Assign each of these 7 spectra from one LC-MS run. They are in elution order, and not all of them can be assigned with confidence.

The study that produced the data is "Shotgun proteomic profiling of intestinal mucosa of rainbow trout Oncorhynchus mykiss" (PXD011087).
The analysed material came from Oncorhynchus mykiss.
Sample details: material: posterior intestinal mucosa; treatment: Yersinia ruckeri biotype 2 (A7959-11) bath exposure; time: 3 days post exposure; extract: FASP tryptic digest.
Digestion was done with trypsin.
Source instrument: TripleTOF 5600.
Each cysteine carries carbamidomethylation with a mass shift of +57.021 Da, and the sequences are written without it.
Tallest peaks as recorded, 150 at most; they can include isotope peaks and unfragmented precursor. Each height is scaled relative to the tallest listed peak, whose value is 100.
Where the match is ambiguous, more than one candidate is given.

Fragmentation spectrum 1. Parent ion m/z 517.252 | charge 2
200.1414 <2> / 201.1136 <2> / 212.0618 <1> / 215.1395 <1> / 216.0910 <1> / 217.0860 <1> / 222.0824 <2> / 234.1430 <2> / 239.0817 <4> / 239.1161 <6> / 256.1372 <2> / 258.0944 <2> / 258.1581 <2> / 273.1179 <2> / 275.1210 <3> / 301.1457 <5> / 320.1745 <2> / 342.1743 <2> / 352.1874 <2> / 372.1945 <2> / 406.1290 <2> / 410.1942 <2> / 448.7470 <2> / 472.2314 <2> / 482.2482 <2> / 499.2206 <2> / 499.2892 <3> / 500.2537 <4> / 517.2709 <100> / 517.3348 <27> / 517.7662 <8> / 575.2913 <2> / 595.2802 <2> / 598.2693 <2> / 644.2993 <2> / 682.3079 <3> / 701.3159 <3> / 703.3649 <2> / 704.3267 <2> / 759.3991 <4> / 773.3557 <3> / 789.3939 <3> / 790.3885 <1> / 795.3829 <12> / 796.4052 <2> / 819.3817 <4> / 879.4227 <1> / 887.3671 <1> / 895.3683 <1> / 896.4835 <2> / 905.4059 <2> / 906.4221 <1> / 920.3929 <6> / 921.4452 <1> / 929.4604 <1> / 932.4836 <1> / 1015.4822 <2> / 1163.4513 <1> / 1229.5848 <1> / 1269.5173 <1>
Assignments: 239.1161 b2, 372.1945 y3-H2O, 644.2993 b5, 682.3079 y5, 773.3557 b6, 795.3829 y6
Proposed peptide: THLEYENK
Confidence: 55%

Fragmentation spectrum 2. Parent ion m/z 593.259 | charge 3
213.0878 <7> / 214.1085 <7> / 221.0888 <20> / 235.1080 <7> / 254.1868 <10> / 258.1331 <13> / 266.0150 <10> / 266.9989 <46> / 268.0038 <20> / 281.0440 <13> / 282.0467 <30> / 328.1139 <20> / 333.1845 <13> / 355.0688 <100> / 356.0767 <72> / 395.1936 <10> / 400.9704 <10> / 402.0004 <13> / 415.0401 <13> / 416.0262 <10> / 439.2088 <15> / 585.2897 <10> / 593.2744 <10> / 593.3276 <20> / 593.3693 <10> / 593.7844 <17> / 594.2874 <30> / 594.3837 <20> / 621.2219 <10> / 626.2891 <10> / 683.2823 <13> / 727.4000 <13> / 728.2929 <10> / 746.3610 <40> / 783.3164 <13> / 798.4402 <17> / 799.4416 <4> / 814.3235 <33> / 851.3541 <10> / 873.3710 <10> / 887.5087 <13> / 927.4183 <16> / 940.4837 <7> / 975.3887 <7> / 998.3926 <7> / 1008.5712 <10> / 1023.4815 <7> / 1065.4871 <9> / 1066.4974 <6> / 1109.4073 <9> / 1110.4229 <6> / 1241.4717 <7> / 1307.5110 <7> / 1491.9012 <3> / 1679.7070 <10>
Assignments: no assignments
Proposed peptide: unidentified

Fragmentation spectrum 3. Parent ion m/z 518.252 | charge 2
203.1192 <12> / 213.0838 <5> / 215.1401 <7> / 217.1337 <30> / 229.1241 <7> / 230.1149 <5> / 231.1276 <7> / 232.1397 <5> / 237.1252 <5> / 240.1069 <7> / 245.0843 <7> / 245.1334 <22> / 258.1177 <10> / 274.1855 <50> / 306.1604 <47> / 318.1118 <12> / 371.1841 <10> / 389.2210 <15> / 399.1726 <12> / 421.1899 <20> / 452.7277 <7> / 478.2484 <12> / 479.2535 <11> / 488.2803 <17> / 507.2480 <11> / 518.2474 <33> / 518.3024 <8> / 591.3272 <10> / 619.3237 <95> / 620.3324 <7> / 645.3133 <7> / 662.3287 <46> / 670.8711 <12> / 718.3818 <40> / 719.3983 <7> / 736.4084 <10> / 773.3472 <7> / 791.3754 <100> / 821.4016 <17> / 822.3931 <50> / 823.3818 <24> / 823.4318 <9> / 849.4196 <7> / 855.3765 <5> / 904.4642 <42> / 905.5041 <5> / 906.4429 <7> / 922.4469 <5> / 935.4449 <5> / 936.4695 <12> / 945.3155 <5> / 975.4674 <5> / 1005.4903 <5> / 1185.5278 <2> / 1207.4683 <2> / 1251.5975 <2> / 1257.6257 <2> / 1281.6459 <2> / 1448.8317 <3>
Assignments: 274.1855 y2, 318.1118 b3, 389.2210 y3, 399.1726 b4-H2O, 488.2803 y4, 518.2474 precursor++, 619.3237 y5, 620.3324 y5 isotope, 718.3818 y6, 849.4196 y7, 906.4429 y8
Proposed peptide: EGMVMVDVR
Confidence: 98%
Elemental formula: C42H74N12O14S2
Calculated monoisotopic mass: 1034.4889 Da
Bond coverage: 7 of 8

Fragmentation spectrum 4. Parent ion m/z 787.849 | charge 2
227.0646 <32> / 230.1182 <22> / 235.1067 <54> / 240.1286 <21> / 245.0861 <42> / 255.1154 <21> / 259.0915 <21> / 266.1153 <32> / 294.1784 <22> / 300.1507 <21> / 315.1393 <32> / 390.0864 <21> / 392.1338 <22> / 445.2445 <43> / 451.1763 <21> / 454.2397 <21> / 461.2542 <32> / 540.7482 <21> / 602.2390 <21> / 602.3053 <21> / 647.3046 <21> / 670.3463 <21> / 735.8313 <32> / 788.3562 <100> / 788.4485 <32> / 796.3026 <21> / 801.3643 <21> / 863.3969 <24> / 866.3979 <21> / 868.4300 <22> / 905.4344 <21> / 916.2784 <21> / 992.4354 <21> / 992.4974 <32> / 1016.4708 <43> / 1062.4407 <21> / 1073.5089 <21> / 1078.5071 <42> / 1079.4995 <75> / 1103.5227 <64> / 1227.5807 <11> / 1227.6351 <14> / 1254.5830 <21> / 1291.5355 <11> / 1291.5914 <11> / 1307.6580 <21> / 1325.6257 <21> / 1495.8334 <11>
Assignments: no assignments
Proposed peptide: none found

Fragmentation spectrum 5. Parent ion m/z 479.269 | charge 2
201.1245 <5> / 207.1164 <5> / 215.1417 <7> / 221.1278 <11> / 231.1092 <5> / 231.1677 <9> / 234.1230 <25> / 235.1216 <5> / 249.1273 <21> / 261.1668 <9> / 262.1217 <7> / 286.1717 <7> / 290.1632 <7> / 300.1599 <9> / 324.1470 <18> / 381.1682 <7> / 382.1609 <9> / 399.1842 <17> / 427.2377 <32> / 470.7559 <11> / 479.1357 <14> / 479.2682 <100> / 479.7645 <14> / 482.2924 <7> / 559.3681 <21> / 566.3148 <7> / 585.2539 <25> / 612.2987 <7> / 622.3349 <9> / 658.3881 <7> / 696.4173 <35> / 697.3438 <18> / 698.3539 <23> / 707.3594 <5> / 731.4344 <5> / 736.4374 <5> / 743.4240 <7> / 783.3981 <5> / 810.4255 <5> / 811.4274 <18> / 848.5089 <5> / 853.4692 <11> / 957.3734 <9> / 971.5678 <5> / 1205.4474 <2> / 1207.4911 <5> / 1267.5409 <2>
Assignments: 234.1230 a2, 262.1217 b2, 324.1470 int. HW, 381.1682 b3-H2O, 382.1609 b3-NH3, 399.1842 b3, 470.7559 precursor-NH3++, 559.3681 y4, 585.2539 b4, 696.4173 y5, 698.3539 b5, 811.4274 b6
Proposed peptide: NFHWLIK
Confidence: 70%

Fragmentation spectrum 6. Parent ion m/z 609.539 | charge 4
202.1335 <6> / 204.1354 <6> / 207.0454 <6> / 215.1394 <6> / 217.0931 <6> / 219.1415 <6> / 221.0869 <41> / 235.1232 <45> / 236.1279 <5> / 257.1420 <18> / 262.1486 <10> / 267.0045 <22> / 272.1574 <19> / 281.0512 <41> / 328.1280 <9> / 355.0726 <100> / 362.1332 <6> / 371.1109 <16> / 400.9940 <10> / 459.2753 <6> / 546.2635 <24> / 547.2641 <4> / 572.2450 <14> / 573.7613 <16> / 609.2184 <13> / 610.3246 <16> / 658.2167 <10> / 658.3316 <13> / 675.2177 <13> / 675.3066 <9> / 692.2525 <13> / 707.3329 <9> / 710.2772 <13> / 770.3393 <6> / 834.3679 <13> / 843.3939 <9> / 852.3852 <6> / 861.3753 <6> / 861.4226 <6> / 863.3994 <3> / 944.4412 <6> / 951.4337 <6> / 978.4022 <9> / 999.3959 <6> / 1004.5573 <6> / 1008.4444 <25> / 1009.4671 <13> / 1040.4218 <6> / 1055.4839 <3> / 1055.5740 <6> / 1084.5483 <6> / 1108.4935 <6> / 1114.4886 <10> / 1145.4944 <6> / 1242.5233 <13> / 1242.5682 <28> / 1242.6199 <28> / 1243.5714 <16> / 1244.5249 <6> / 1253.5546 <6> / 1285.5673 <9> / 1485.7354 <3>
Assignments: 546.2635 y4, 547.2641 y4 isotope, 675.3066 y5, 692.2525 b6-H2O, 843.3939 y6-H2O, 861.3753 y6, 1008.4444 y7, 1145.4944 y8, 1242.5682 y9, 1243.5714 y9 isotope
Proposed peptide: YSNEDTLTVAVPHFWEHFDK
Confidence: 90%
Elemental formula: C113H155N27O34
Calculated monoisotopic mass: 2434.1230 Da
Bond coverage: 6 of 19

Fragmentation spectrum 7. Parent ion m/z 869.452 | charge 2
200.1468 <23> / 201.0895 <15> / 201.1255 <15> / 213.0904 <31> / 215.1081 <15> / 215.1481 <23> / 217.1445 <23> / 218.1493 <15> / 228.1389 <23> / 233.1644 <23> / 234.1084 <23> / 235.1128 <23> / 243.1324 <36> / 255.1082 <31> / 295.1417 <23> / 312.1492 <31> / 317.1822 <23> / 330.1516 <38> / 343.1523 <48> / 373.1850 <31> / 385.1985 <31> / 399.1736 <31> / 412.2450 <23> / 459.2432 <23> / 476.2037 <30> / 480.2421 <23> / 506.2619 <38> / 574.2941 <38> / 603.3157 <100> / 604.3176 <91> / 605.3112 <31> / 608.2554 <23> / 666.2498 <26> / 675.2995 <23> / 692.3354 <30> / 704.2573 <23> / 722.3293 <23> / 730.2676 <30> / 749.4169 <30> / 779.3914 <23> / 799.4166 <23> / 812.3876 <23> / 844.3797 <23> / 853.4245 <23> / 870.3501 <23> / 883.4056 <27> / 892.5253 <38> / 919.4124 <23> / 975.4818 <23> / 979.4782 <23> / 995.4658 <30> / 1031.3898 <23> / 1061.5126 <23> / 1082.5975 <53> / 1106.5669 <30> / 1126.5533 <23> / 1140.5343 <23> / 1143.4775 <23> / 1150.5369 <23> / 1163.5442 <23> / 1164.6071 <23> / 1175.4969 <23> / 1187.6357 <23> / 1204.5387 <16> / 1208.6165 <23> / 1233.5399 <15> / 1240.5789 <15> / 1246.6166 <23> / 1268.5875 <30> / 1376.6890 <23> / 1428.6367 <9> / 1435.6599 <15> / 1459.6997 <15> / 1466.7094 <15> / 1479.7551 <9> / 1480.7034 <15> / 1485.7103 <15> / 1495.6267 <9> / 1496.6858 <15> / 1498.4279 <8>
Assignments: no assignments
Proposed peptide: unidentified